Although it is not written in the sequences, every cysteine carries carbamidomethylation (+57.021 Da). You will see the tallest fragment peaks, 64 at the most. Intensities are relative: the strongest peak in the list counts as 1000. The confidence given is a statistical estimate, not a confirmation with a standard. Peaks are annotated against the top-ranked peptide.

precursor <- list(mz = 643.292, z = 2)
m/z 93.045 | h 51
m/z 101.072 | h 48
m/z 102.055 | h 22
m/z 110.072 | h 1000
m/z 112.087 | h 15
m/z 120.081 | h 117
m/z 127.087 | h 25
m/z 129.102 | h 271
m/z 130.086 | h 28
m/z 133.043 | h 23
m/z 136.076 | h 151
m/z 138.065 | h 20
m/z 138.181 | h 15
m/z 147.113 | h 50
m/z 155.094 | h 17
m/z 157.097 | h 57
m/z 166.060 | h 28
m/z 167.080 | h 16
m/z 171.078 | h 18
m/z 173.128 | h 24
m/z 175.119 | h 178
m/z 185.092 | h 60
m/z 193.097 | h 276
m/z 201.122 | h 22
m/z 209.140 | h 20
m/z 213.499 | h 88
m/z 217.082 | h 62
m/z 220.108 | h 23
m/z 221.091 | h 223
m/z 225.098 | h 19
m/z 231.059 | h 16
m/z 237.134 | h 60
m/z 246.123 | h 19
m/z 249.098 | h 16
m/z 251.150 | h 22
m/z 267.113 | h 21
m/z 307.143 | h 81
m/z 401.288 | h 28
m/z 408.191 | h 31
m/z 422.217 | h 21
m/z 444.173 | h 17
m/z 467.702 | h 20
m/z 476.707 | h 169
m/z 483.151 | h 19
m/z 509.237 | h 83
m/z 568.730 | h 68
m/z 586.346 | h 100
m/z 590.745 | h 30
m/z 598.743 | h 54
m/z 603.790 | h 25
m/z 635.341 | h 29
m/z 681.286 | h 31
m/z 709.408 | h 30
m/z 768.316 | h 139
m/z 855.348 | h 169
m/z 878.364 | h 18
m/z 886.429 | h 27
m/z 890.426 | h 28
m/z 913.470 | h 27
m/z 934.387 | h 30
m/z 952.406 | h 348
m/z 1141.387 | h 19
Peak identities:
129.102  y1-H2O
130.086  y1-NH3
133.043  imm. C(cam)
136.076  imm. Y
147.113  y1
193.097  a2
221.091  b2
307.143  y2
408.191  y3
444.173  internal-PSSGD
467.702  y9-H2O 2+
476.707  y9 2+
509.237  y4
681.286  y6
768.316  y7
855.348  y8
934.387  y9-H2O
952.406  y9
Rank 1: GYLPSSGDTTCK
Est. probability: 0.99
Monoisotopic mass: 1284.5656 Da
Share of listed intensity explained: 45%
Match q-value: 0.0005
Protein: EGF-like domain-containing protein (DPMN_152553, A0A9D4J7F9)
Residues: 194-205
Organism: Dreissena polymorpha
Precursor neutral mass: 1284.569 Da
Residues whose order the peaks leave open: G1-Y2, G7-D8

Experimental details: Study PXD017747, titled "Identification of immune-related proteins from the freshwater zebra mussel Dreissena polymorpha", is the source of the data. Derived from Dreissena polymorpha. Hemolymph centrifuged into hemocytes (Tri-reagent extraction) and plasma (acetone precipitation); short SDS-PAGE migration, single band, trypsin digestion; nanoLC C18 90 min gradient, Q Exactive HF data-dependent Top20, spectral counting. Digestion: trypsin. The instrument used was Q Exactive HF.